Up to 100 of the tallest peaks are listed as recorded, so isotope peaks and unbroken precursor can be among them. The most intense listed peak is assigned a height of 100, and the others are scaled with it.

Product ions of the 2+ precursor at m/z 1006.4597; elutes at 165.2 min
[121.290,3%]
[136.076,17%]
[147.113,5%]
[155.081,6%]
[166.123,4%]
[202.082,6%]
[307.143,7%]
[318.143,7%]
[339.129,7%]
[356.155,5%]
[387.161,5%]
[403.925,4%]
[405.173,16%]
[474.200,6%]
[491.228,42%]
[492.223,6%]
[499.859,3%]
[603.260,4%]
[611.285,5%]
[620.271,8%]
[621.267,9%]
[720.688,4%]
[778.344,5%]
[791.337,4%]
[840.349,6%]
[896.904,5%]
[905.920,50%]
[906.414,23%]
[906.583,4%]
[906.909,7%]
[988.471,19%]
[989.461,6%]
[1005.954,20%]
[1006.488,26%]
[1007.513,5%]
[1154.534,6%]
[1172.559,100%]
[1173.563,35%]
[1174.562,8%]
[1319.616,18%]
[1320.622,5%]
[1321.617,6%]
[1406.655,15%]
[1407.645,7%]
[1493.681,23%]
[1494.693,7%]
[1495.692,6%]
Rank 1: SNPGYSSFPSPTGLEPSC[Carbamidomethyl]K
Probability: 99%
Runners-up: none in contention
Molecular formula: C87H130N22O31S
Matched intensity: 79%
From protein: E3 ubiquitin-protein ligase rififylin (RFFL, Q8WZ73)
Taxon: Homo sapiens
Measured neutral mass: 2010.905 Da
Marked peaks: 147.113 y1, 307.143 y2, 491.228 y4, 620.271 y5, 988.471 y9, 1172.559 y11, 1319.616 y12, 1406.655 y13, 1493.681 y14, 905.920 y17(2+), 202.082 b2, 356.155 b4, 840.349 b8, 474.200 y4-NH3, 1154.534 y11-H2O, 896.904 y17-H2O(2+), 339.129 b4-NH3, 155.081 internal PG, 318.143 internal PGY, 405.173 internal PGYS, 136.076 immonium Y, 906.414 y17(2+) M+1, 906.909 y17(2+) M+2, 1173.563 y11 M+1, 1174.562 y11 M+2, 1320.622 y12 M+1, 1321.617 y12 M+2, 1494.693 y14 M+1, 1495.692 y14 M+2

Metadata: Source organism: Homo sapiens. The sample: fraction: 05. Ions fragmented via HCD.